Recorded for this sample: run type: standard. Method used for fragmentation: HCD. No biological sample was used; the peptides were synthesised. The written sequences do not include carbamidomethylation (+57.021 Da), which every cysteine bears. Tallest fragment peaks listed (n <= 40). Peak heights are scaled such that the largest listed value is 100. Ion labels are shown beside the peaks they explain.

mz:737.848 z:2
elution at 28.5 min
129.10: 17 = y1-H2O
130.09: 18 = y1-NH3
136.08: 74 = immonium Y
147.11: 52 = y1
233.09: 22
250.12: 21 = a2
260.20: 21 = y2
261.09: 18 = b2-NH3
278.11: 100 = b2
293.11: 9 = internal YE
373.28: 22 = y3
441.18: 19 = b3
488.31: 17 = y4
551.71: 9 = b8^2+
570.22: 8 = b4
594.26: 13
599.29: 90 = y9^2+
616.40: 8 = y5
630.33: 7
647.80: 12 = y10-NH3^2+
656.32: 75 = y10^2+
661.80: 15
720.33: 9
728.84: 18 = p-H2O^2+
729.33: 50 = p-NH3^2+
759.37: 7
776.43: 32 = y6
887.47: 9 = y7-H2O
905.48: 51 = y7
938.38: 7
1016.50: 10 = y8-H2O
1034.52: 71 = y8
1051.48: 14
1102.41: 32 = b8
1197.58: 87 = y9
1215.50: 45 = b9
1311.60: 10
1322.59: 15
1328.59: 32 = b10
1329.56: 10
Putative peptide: YNYEECKDLIK
Posterior probability: 0.99
Explained intensity: 89%
Bonds covered: 10 of 10
Observed mass: 1473.681 Da